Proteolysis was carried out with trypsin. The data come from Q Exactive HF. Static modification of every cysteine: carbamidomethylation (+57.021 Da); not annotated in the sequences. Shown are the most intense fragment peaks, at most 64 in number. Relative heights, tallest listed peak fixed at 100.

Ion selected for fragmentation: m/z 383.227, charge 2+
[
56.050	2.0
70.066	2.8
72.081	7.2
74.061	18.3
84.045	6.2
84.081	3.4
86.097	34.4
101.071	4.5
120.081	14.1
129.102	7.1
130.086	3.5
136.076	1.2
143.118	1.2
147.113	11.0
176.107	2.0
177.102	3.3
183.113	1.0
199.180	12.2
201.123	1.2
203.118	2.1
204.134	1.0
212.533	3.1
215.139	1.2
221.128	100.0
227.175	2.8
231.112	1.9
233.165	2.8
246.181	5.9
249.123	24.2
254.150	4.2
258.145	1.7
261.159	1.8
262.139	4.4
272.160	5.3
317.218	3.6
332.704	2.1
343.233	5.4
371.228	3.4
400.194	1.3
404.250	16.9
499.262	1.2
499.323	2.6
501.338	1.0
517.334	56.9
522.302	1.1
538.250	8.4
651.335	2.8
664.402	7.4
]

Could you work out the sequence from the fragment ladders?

The precursor at m/z 383.227, charge 2+, has a neutral mass of 764.439 Da.

The y ions, taken from the C-terminus, build up from water plus a proton (19.018):
y1 147.113: +128.095 = K
y2 246.181: +99.068 = V
y3 317.218: +71.037 = A
y4 404.250: +87.032 = S
y5 517.334: +113.084 = L/I
y6 664.402: +147.068 = F
Difference between MH+ and the last y ion: 101.04 = T

Matched to TFLSAVK, 764.443 Da calc. Caveat: nothing in these steps tells L from I.

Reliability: firm
Assignments: 221.128: a2 | 517.334: y5 | 86.097: immonium L/I | 249.123: b2 | 74.061: a1 | 404.250: y4 | 120.081: immonium F | 147.113: y1 | 664.402: y6 | 72.081: immonium V | 129.102: y1-H2O | 246.181: y2 | 272.160: internal-LSA | 254.150: internal-LSA-H2O | 317.218: y3 | 130.086: y1-NH3 | 371.228: internal-LSAV | 84.081: immonium K-NH3 | 233.165: internal-FL-CO | 499.323: y5-H2O | 332.704: y6++ | 231.112: b2-H2O | 261.159: internal-FL | 258.145: internal-SAV | 201.123: internal-LS | 183.113: internal-LS-H2O